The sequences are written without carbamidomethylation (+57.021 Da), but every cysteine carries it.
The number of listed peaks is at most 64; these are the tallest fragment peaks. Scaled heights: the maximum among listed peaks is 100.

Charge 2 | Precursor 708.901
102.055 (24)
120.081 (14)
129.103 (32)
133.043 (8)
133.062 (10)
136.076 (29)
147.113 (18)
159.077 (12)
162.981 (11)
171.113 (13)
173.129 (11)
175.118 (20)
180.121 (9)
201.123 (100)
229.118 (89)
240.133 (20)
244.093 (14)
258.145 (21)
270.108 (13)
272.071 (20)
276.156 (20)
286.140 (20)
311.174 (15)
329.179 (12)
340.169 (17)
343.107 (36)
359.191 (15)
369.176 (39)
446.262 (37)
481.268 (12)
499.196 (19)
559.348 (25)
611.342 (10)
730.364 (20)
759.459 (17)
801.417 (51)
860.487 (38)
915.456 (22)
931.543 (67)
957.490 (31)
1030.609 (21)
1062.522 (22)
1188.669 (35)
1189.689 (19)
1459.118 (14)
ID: VEGTVATTVIGIEK
Assignment confidence: very strong
PTMs: none; Explained intensity: 53%; Backbone bonds with an ion: 9 of 13; Order taken from the database: V1-E2, A6-T7, T8-V9, G11-I12
Peak identities: y(1) (147.11), y(2) (276.16), y(4) (446.26), y(5) (559.35), y(7) (759.46), y(9) (931.54), y(10) (1030.61), y(12) (1188.67), b(2) (229.12), b(3) (286.14), y(1)-H2O (129.10), b(4)-H2O (369.18), a(2) (201.12), a(3) (258.15), internal GT (159.08), internal VA (171.11), immonium E (102.06)

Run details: The digestion used trypsin. Note that the data were acquired on Q Exactive HF with HCD fragmentation.